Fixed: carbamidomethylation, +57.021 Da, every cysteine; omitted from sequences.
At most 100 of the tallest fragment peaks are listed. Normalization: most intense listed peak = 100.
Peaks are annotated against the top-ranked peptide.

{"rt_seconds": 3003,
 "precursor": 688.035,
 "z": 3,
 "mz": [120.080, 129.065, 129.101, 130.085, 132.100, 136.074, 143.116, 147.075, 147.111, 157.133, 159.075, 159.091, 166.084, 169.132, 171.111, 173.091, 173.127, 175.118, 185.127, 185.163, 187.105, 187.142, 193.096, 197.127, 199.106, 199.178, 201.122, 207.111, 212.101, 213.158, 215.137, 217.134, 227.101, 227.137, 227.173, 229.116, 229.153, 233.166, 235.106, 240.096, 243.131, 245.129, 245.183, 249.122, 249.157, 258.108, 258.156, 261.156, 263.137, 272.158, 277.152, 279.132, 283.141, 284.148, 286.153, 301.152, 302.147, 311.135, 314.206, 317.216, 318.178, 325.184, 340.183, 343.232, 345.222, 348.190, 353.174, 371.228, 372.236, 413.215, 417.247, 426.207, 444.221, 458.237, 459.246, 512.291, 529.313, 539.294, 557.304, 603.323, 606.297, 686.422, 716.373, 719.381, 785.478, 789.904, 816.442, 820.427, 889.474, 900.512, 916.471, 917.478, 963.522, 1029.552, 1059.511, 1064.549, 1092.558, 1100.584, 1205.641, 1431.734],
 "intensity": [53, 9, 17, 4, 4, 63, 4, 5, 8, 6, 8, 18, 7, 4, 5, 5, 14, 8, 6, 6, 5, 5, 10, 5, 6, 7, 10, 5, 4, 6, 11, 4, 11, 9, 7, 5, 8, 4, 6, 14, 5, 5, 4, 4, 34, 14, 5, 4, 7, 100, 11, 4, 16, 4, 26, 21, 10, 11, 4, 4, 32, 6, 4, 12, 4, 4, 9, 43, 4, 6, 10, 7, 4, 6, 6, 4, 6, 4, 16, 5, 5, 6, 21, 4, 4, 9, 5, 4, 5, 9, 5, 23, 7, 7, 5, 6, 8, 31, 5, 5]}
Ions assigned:
m/z 175.118: y1+
m/z 345.222: y3+
m/z 816.442: y7+
m/z 963.522: y8+
m/z 1092.558: y9+
m/z 1205.641: y10+
m/z 603.323: y10++
m/z 1431.734: y12+
m/z 716.373: y12++
m/z 789.904: y13++
m/z 258.108: b2+
m/z 240.096: b2-H2O+
m/z 353.174: b3-H2O+
m/z 120.080: Imm-F
Interpretation: EQIIFPEIEFEKVDAVR (prob. 90%)
Modified residues: none; Elemental formula: C95H148N22O29; Calculated monoisotopic mass: 2061.0783 Da; Intensity explained: 16%; Backbone bonds with an ion: 9 of 16; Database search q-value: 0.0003

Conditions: Recorded for this sample: organism: human gut metagenome; material: feces (ex vivo cultured gut microbiota). Digestion protease: trypsin. Which instrument and fragmentation? Orbitrap Exploris 480 and HCD.